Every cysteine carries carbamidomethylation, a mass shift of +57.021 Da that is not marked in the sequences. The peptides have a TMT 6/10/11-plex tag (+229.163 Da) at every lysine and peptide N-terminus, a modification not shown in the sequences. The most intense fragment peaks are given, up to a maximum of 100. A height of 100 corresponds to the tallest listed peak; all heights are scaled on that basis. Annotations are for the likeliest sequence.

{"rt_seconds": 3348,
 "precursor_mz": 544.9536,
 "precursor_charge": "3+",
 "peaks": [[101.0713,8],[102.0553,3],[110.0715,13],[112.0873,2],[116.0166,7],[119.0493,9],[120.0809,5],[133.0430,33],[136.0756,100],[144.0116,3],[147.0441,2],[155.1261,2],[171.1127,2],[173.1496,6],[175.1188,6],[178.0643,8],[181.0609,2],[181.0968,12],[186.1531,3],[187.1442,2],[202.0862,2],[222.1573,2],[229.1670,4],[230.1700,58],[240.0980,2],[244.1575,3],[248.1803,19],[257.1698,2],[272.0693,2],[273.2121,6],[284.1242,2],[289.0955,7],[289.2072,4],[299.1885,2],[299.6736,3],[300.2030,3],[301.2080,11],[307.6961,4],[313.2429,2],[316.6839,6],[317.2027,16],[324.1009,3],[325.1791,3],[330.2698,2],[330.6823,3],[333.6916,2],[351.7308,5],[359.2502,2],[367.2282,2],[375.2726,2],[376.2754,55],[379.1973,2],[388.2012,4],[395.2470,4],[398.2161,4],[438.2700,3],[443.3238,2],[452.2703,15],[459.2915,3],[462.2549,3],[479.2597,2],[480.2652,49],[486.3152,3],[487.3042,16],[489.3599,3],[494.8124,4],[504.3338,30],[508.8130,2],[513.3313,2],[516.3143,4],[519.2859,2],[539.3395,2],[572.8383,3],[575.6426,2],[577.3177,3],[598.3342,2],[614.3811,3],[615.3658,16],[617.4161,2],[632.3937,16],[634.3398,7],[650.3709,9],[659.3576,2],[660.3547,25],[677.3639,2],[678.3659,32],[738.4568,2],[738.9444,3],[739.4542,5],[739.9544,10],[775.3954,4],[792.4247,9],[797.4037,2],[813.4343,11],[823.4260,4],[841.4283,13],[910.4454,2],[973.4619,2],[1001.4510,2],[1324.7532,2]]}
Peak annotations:
mz,ion
101.0713,imm Q
133.0430,imm C(cam)
136.0756,imm Y
230.1700,whole tag
244.1575,y2-NH3^2+
289.0955,int CQ
289.2072,a1
317.2027,b1
324.1009,int YC
359.2502,y1-NH3
376.2754,y1
388.2012,y4-NH3^2+
452.2703,a2
462.2549,b2-H2O
480.2652,b2
487.3042,y2-NH3
504.3338,y2
577.3177,b3
614.3811,y3-H2O
615.3658,y3-NH3
632.3937,y3
650.3709,a4
660.3547,b4-H2O
678.3659,b4
775.3954,y4-NH3
792.4247,y4
813.4343,a5
823.4260,b5-H2O
841.4283,b5
973.4619,a6
1001.4510,b6
Possible sequences:
1. SYPTYCQQK, probability 0.99
Modifications: only the fixed ones
Formula: C67[13C]8H115N15[15N]2O21S
Matched intensity: 68%
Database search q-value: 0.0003
From protein: Complement factor I (CFI, A0A8I3Q318)
Protein positions: 98-106
Species: Canis lupus
Neutral mass: 1631.839 Da

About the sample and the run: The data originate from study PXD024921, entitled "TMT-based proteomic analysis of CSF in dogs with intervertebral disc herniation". The sample was prepared from Canis lupus familiaris. Sample details: material: cerebrospinal fluid; multiplexed groups: intervertebral disc herniation and healthy control, with pooled internal standard. The digestion used trypsin. Acquired on Q Exactive Plus.